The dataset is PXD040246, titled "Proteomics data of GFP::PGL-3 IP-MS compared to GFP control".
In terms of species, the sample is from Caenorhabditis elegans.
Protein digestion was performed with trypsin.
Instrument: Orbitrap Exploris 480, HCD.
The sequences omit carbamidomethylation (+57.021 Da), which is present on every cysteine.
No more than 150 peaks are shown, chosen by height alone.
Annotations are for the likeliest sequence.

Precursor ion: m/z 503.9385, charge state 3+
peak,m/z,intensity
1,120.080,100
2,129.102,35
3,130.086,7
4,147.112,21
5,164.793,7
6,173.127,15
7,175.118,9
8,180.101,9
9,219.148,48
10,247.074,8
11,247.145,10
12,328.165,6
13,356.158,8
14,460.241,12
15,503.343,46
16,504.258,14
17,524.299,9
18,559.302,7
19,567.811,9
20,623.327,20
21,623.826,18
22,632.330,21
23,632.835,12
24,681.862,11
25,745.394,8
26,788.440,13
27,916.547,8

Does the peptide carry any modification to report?
No, none.

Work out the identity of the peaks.
147.112 is y_1, 788.440 is y_7, 916.547 is y_8, 524.299 is y_9++, 567.811 is y_10++, 632.330 is y_11++, 681.862 is y_12++, 247.145 is b_2, 129.102 is y_1-H2O, 130.086 is y_1-NH3, 559.302 is y_10-NH3++, 623.327 is y_11-H2O++, 219.148 is a_2, 120.080 is imm F, 623.826 is y_11-H2O++ M+1, 632.835 is y_11++ M+1

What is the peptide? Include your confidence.
FVESMKEQIGTLK
Conf.: almost certain

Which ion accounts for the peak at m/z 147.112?
The annotation at m/z 147.112 is y_1, which stands for the last residue (K), charge 1+.

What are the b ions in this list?
b2.